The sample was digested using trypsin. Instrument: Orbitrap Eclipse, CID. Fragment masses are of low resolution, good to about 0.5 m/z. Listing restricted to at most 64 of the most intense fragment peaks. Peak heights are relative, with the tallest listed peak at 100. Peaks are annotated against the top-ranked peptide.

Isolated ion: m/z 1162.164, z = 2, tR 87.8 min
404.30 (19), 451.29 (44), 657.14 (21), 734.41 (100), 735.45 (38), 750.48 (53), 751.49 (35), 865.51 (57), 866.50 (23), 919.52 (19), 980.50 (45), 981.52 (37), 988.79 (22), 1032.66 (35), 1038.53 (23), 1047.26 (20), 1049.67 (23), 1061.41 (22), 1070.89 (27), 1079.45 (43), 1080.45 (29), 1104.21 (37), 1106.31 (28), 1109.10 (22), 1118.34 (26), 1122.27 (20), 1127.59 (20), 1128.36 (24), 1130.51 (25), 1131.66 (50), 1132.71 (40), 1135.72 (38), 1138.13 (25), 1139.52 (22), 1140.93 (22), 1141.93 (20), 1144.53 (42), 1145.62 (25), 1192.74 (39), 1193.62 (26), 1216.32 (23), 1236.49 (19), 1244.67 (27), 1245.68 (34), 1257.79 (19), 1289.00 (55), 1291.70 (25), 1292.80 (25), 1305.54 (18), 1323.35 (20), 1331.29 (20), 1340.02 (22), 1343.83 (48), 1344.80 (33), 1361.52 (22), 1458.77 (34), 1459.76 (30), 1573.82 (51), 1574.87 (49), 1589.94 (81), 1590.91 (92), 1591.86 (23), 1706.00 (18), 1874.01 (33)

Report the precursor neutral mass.
From (m/z − 1.00728) × 2 we get 2322.313 Da.

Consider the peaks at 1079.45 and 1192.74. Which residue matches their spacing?
Taking the difference yields 113.29, in agreement with leucine or isoleucine (L/I), residue mass 113.08.

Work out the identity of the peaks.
{"y1 +K[+304.2071]": 451.29, "y3 +WI": 750.48, "y4 +D": 865.51, "y5 +D": 980.50, "y6 +V": 1079.45, "y7 +L": 1192.74, "y8 +V": 1291.70, "y11 +GQI": 1589.94, "b1 +[+304.2071]-V": 404.30, "b4 +QSD": 734.41, "b6 +GQ": 919.52, "b7 +I": 1032.66, "b8 +V": 1131.66, "b9 +L": 1244.67, "b10 +V": 1343.83, "b11 +D": 1458.77, "b12 +D": 1573.82, "b4 iso1": 735.45, "y4 iso1": 866.50, "y6 iso1": 1080.45, "b8 iso1": 1132.71, "y7 iso1": 1193.62, "y8 iso1": 1292.80, "b10 iso1": 1344.80, "b11 iso1": 1459.76, "b12 iso1": 1574.87, "y11 iso1": 1590.91}

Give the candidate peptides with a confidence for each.
#1 [+304.2071]-VQSDGQIVLVDDWIK[+304.2071] (confidence 0.99)

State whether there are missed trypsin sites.
No missed sites.

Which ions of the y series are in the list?
y1, y3, y4, y5, y6, y7, y8 and y11.

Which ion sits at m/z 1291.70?
That peak, m/z 1291.70, is y8: the last 8 residues (VLVDDWIK), charge 1+.